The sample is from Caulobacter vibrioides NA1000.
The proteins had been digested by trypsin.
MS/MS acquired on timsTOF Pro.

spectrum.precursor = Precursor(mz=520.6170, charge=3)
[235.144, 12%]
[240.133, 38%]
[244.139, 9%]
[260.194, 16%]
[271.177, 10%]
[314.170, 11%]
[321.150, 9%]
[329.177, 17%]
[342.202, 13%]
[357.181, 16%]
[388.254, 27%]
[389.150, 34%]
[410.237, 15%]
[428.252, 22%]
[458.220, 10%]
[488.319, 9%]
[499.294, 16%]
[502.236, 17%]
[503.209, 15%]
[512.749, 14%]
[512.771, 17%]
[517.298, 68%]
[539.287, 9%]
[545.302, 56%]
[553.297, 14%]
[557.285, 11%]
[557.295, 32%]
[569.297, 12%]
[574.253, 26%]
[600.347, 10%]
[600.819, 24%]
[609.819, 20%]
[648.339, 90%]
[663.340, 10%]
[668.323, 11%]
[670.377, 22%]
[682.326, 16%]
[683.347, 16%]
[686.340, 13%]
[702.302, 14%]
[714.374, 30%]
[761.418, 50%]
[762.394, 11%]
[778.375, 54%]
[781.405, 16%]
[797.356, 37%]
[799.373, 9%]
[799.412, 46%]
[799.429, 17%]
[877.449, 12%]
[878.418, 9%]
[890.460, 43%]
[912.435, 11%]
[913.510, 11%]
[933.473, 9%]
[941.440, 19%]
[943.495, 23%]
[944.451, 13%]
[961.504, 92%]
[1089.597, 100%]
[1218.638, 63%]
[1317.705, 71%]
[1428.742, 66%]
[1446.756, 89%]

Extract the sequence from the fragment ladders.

Precursor at m/z 520.6170 and 3+, hence neutral mass 1558.829 Da.

From a start of water plus a proton (19.018), the y ions read from the C-terminal end:
y2 260.194: +241.176 = tentatively K + L/I, order unknown
y3 388.254: +128.060 = Q
y4 517.298: +129.044 = E
y5 648.339: +131.041 = M
y6 761.418: +113.079 = L/I
y7 890.460: +129.042 = E
y8 961.504: +71.044 = A
y9 1089.597: +128.093 = K
y10 1218.638: +129.041 = E
y11 1317.705: +99.067 = V
y12 1446.756: +129.051 = E
Gap from the last y ion to MH+: 113.08 = L/I

b ladder as read from the N-terminus, with a proton (1.007) as the base:
b? 342.202: +341.195 = a gap, not read here
b? 670.377: +328.175 = a gap, not read here
b? 799.412: +129.035 = E

Result: LEVEKAELMEQ{241.176}, incomplete where a mass is shown. I and L are not distinguished.

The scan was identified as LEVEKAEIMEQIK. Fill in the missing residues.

241.176: IK, 241.179 by calculation
Peptide mass: 1558.828 Da (calculated).

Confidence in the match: 0.99
Fragment annotation:
m/z 260.194: y2
m/z 314.170: internal-AEI
m/z 342.202: b3
m/z 388.254: y3
m/z 389.150: internal-MEQ
m/z 428.252: internal-VEKA
m/z 502.236: internal-IMEQ
m/z 517.298: y4
m/z 545.302: y9 2+
m/z 600.819: y10-H2O 2+
m/z 609.819: y10 2+
m/z 648.339: y5
m/z 670.377: b6
m/z 761.418: y6
m/z 781.405: b7-H2O
m/z 799.412: b7
m/z 890.460: y7
m/z 943.495: y8-H2O
m/z 961.504: y8
m/z 1089.597: y9
m/z 1218.638: y10
m/z 1317.705: y11
m/z 1428.742: y12-H2O
m/z 1446.756: y12